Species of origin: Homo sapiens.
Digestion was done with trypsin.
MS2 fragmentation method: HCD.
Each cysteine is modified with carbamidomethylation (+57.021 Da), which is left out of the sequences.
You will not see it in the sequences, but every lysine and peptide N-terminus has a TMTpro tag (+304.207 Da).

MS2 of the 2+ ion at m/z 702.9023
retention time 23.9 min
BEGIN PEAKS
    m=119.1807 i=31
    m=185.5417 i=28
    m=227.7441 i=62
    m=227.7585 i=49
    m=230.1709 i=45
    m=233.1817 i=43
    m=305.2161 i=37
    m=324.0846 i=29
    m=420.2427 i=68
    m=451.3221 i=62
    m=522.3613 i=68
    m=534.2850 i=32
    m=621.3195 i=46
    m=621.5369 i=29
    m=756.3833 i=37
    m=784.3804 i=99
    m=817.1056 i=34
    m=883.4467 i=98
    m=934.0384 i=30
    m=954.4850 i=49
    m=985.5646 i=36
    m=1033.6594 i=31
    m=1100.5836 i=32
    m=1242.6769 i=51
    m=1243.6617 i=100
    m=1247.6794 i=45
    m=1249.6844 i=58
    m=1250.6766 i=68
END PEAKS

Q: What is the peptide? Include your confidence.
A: DGGSYVAK, 0.99

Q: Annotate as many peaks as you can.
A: y1 +K (451.3221), y2 +A (522.3613), y7 (985.5646), b1 +D (420.2427), b3 +GG (534.2850), b4 +S (621.3195), b5 +Y (784.3804), b6 +V (883.4467), b7 +A (954.4850), a5 (756.3833), cleaved tag (305.2161)

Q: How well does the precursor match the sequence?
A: The theoretical value, m/z 702.9026, yields a relative error of -0.4 ppm.

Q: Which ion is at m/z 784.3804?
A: m/z 784.3804 is identified as b5, representing the first 5 residues (DGGSY), charge 1+.

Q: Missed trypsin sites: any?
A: Count: 0.